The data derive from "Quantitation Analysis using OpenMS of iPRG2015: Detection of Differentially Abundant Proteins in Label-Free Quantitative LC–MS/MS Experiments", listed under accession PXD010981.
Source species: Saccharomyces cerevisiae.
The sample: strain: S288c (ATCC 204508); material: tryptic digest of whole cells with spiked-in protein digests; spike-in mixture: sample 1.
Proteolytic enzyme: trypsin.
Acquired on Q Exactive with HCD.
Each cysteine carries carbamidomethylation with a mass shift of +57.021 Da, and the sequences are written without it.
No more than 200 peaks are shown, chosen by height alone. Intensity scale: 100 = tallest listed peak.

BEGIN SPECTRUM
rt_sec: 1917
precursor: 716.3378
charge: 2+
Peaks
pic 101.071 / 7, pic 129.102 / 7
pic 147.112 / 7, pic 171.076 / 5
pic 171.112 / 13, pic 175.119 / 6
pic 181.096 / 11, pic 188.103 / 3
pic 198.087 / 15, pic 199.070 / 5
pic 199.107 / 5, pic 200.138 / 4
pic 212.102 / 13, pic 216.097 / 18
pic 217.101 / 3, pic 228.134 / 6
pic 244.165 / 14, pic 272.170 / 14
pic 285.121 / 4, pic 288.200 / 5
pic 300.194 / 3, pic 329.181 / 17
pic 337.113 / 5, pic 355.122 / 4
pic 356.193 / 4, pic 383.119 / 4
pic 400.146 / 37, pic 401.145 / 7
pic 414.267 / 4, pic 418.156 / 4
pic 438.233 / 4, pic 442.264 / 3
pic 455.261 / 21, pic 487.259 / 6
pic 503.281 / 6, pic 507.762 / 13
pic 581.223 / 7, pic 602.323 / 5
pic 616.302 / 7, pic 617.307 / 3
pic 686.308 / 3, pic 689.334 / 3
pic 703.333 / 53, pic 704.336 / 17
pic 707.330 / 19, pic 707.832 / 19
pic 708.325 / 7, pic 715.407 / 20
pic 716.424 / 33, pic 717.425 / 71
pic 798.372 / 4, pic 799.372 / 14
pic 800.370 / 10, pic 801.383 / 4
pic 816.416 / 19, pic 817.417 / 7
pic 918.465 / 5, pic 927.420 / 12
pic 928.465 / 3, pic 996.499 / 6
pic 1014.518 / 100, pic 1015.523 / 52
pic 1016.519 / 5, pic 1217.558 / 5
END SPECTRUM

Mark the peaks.
175.119	y1+ +R
272.170	y2+ +P
487.259	y4+ +QS
616.302	y5+ +E
703.333	y6+ +S
816.416	y7+ +I
1014.518	y9+ +PT
507.762	y9++
216.097	b2+ +QS
418.156	b4+ +SD
686.308	y6-NH3+
996.499	y9-H2O+
198.087	b2-H2O+
199.070	b2-NH3+
285.121	b3-H2O+
400.146	b4-H2O+
101.071	a1+
188.103	a2+
707.330	parent-H2O++
171.112	int(PT-CO)
181.096	int(PT-H2O)
199.107	int(PT)
217.101	b2+ M+1
617.307	y5+ M+1
704.336	y6+ M+1
707.832	parent-H2O++ M+1
817.417	y7+ M+1
1015.523	y9+ M+1
1016.519	y9+ M+2

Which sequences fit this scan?
QSSDPTISEQSPR, probability 99%